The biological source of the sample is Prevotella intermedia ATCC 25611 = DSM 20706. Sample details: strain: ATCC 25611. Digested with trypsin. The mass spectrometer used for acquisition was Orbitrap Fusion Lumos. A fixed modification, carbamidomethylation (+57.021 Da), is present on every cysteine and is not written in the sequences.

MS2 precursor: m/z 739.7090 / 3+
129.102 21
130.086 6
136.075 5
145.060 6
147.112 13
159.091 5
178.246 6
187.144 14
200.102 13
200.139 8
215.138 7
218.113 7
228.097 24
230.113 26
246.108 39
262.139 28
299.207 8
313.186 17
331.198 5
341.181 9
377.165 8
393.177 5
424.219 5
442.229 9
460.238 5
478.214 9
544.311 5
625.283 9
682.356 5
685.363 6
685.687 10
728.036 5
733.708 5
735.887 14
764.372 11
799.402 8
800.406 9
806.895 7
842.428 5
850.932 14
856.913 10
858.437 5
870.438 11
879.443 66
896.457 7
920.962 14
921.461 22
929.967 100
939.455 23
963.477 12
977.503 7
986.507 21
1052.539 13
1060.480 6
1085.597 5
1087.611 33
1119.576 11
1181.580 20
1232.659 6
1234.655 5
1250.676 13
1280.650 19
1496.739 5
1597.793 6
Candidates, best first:
#1 SGTLTGTETHIRPLQFTDDK: very strong, 99%
Modifications: none
Calculated monoisotopic mass: 2216.1073 Da
Backbone bonds with an ion: 16 of 19
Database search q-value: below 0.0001
Observed mass: 2216.105 Da
Fragment ions:
m/z 929.97: y16++
m/z 879.44: y15++
m/z 246.11: b3+
m/z 262.14: y2+
m/z 228.10: b3-H2O+
m/z 921.46: y16-NH3++
m/z 129.10: y1-H2O+
m/z 986.51: y17++
m/z 920.96: y16-H2O++
m/z 735.89: y12++
m/z 187.14: internal-TL-CO
m/z 850.93: y14++
m/z 147.11: y1+
m/z 963.48: y8+
m/z 1119.58: y9+
m/z 870.44: y15-H2O++
m/z 442.23: b5-H2O+
m/z 800.41: y13++
m/z 341.18: b4-H2O+
m/z 478.21: y4+
m/z 625.28: y5+
m/z 377.17: y3+
m/z 215.14: internal-TL
m/z 977.50: y17-H2O++
m/z 218.11: a3+
m/z 130.09: y1-NH3+
m/z 1232.66: y10+
m/z 145.06: b2+
m/z 685.36: y11++
m/z 733.71: parent-H2O+++
m/z 460.24: b5+
Probably mixed in: AKVEIGEAAFYGPK/2 at m/z 740.39, with b2+ 200.14, b3+ 299.21, y6+ 682.36, y9+ 939.46, y10+ 1052.54, y11+ 1181.58, y12+ 1280.65